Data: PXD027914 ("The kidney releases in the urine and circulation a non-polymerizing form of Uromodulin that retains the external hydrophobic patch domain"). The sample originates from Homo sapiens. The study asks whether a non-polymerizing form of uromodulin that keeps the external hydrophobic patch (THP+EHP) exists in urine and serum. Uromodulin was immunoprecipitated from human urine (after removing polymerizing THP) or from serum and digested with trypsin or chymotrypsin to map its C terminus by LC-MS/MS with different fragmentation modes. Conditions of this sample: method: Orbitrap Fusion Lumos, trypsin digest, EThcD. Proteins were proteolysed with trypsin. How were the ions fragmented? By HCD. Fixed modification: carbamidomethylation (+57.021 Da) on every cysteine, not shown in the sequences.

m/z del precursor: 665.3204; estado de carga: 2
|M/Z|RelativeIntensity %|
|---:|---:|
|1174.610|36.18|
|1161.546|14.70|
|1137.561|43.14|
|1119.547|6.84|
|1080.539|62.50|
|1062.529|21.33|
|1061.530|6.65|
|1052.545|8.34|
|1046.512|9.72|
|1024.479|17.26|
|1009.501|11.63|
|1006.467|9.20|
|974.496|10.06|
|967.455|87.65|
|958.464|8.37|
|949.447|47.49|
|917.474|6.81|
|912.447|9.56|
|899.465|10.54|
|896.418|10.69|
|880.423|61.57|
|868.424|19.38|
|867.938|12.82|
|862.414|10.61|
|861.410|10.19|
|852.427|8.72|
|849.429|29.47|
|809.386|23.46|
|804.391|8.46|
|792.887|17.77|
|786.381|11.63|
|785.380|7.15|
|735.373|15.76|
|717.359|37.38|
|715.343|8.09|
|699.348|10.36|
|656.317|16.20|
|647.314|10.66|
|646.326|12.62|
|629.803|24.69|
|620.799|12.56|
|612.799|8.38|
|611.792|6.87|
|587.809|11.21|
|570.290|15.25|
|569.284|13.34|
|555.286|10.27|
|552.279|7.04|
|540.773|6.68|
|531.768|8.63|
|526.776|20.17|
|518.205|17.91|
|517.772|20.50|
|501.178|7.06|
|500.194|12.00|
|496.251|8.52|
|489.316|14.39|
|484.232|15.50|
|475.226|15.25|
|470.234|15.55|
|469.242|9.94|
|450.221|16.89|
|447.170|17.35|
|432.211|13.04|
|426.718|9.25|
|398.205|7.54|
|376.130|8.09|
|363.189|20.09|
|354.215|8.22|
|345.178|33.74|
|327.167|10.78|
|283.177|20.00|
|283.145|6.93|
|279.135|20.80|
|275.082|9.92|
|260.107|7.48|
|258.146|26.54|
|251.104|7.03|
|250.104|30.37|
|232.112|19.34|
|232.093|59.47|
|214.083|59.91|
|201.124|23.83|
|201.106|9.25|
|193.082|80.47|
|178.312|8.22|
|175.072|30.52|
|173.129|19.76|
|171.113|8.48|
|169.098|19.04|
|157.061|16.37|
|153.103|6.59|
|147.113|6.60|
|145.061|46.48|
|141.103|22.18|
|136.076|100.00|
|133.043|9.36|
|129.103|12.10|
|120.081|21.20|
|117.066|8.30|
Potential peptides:
- APGKDTFYSLGSS - almost certain
PTMs: none
Calculated monoisotopic mass: 1328.6248 Da
Matched intensity: 63%
Bond coverage: 11 of 12
Neutral mass: 1328.626 Da
Termini: one end was not made by the enzyme
Fragment matches: 117.066 is int(GS-CO), 120.081 is immonium F, 136.076 is immonium Y, 141.103 is a2, 145.061 is int(GS), 169.098 is b2, 171.113 is int(LG), 173.129 is int(SL-CO), 175.072 is y2-H2O, 193.082 is y2, 201.124 is int(SL), 232.093 is y3-H2O, 250.104 is y3, 251.104 is int(YS), 258.146 is int(SLG), 283.177 is int(PGK), 345.178 is y4-H2O, 354.215 is b4, 363.189 is y4, 398.205 is int(PGKD), 432.211 is y5-H2O, 450.221 is y5, 469.242 is b5, 475.226 is b9-H2O++, 484.232 is b9++, 531.768 is b10-H2O++, 540.773 is b10++, 552.279 is b6-H2O, 569.284 is b11++, 570.290 is b6, 612.799 is b12++, 620.799 is y12-H2O++, 629.803 is y12++, 646.326 is int(PGKDTF), 656.317 is prec-H2O++, 699.348 is b7-H2O, 717.359 is b7, 852.427 is a8, 862.414 is b8-H2O, 880.423 is b8, 949.447 is b9-H2O, 967.455 is b9, 1052.545 is a10, 1062.529 is b10-H2O, 1080.539 is b10, 1119.547 is b11-H2O, 1137.561 is b11, 1161.546 is y11